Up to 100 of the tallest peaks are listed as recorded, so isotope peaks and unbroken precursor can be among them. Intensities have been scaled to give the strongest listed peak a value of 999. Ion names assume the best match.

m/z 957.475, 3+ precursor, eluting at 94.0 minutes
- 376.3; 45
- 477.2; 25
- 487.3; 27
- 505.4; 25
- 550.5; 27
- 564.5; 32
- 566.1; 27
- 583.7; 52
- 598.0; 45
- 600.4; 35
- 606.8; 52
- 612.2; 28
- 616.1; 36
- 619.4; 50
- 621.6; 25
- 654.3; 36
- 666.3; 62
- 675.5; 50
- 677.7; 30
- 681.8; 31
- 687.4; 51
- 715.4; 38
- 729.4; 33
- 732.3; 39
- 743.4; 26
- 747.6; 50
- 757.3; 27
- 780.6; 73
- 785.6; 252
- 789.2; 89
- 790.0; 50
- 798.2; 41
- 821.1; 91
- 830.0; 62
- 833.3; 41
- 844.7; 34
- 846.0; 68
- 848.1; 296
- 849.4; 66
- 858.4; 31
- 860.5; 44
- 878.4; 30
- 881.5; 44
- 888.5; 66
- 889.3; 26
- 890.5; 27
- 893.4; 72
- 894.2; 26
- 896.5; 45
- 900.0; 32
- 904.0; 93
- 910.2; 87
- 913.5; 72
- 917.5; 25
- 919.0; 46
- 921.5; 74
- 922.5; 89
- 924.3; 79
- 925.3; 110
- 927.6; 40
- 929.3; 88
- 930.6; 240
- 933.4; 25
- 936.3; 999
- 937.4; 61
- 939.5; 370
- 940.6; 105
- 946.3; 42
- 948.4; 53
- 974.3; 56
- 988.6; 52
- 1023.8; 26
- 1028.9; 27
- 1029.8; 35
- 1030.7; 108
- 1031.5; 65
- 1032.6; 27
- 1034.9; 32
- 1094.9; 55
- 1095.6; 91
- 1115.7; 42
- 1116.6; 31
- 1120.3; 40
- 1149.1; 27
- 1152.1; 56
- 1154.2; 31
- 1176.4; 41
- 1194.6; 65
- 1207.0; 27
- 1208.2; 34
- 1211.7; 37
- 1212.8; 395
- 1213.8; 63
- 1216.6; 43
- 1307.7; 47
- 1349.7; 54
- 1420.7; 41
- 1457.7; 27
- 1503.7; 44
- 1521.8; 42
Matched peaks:
| m/z | ion |
|---|---|
| 376.3 | y1+ |
| 487.3 | b3+ |
| 564.5 | y3+ |
| 780.6 | y5+ |
| 821.1 | b14-H2O++ |
| 881.5 | y6+ |
| 1095.6 | b9+ |
| 1115.7 | y8+ |
| 1116.6 | y8+ iso1 |
| 1194.6 | b10+ |
| 1212.8 | y9+ |
| 1213.8 | y9+ iso1 |
| 1307.7 | b11+ |
| 1349.7 | y10+ |
| 1420.7 | b12+ |
| 1521.8 | b13+ |
Candidate: (tmt)-GAESSGDM(ox)DVLLTHPSFTSESTK(tmt), probability 0.99
Modified residues: a TMT 6/10/11-plex tag on the N-terminus, oxidation on M8 and a TMT 6/10/11-plex tag on K23
Chemical formula: C116[13C]8H198N28[15N]2O45S
Backbone bonds with an ion: 12 of 22
Protein: DNA polymerase beta (POLB, P06746)
Order not shown by the fragments: G1-E3, S4-D9, S16-F17, S19-E20, S21-T22

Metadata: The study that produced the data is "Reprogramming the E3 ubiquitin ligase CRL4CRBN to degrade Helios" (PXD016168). Origin (species): Homo sapiens. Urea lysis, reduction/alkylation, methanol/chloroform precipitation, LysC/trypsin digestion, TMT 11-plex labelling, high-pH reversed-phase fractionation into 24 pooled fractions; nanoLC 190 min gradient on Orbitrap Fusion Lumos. Sample conditions: run type: fraction series; strain: Jurkat; material: cells; health: T-cell acute lymphoblastic leukemia cell line; time: 4 hours; tmt channels: vehicle (DMSO) x3, ALV1 1 µM, ALV2 1 µM; fraction: 15. Protease used: trypsin. The measurements used Orbitrap Fusion Lumos as the mass spectrometer and CID for fragmentation. Fragment masses are of low resolution, good to about 0.5 m/z.